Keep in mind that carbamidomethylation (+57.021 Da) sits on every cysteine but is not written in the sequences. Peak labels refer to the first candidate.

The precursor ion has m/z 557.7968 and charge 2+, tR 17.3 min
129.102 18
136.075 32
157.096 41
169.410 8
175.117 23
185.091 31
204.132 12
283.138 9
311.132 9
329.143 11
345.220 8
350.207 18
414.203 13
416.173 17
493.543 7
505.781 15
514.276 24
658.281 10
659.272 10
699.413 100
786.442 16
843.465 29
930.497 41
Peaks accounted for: y1 +R = 175.117 | y7 = 699.413 | y7^2+ = 350.207 | y8 +S = 786.442 | y9 +G = 843.465 | y10 +S = 930.497 | y11^2+ +P = 514.276 | b2 +SP = 185.091 | b4 +SG = 329.143 | b5 +S = 416.173 | b4-18 = 311.132 | a2 = 157.096
Sequence: SPSGSPGGTIVR
Match probability: 99%
Other candidates: none
Mods: none; Molecular formula: C46H79N15O17; Precursor error: +1.1 ppm; Explained intensity: 72%; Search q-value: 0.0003; Protein: Germinal center kinase 1 (gck-1, H2L099); Protein positions: 362-373; Protein's organism: Caenorhabditis elegans

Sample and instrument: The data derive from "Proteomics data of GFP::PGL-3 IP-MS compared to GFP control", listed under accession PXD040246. The origin of the sample is Caenorhabditis elegans. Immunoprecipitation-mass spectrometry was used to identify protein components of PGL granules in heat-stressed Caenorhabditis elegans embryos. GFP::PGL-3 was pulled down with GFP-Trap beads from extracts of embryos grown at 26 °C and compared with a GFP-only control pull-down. Sample details: material: embryos; treatment: heat stress (26 °C); extract: GFP-Trap immunoprecipitation. Proteins were digested with trypsin. Recorded with HCD fragmentation (instrument: Orbitrap Exploris 480).